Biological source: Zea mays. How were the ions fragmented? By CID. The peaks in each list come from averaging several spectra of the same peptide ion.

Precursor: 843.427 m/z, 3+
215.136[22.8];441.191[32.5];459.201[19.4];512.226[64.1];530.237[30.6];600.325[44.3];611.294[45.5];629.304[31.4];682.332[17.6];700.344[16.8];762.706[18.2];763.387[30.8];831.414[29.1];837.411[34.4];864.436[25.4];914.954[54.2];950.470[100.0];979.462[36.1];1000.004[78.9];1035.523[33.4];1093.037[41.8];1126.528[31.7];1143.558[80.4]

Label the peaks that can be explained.
mz,ion
600.325,y5+
763.387,y6+ +Y
864.436,y7+ +T
979.462,y8+ +D
1126.528,y9+ +F
914.954,y15++
950.470,y16++ +A
1000.004,y17++ +V
1035.523,y18++ +A
1093.037,y19++ +D
1143.558,y20++ +T
762.706,y20+++
459.201,b4+
530.237,b5+ +A
629.304,b6+ +V
700.344,b7+ +A
441.191,b4-H2O+
512.226,b5-H2O+
611.294,b6-H2O+
682.332,b7-H2O+
215.136,a2+
837.411,p-H2O+++

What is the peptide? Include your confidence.
ELTDAVAPHVQQLFDTYPNLEK
Confidence: 99%
Lower-ranked matches: nothing close